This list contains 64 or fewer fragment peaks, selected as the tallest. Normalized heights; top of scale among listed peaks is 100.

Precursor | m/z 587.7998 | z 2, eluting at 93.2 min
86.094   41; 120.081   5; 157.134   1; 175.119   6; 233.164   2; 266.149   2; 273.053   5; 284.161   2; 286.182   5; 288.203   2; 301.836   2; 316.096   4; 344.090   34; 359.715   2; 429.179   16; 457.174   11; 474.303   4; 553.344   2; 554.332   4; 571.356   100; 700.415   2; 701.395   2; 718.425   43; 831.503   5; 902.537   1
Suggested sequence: C(+39.99)EALFPSVLR - 75%; something unlisted - 25%
Neutral mass: 1173.585 Da
Ion assignments: 175.119 [y(1)] | 288.203 [y(2)] | 474.303 [y(4)] | 571.356 [y(5)] | 286.182 [y(5)++] | 718.425 [y(6)] | 359.715 [y(6)++] | 831.503 [y(7)] | 902.537 [y(8)] | 273.053 [b(2)] | 344.090 [b(3)] | 457.174 [b(4)] | 553.344 [y(5)-H2O] | 554.332 [y(5)-NH3] | 700.415 [y(6)-H2O] | 701.395 [y(6)-NH3] | 316.096 [a(3)] | 429.179 [a(4)] | 266.149 [int PSV-H2O] | 284.161 [int PSV] | 120.081 [F immonium]

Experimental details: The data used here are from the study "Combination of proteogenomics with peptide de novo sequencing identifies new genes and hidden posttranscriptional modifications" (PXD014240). Species sampled: Sordaria macrospora. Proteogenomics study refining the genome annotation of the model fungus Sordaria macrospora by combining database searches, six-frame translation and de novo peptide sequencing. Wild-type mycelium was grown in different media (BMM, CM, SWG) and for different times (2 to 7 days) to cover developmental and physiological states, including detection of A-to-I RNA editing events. The sample: strain: R19027 (wild type); genotype: wild type; genome: PRJNA391581; material: mycelium; time: 7 days; medium: BMM liquid medium; method: trypsin digestion, pH 8. The proteins were cleaved with trypsin.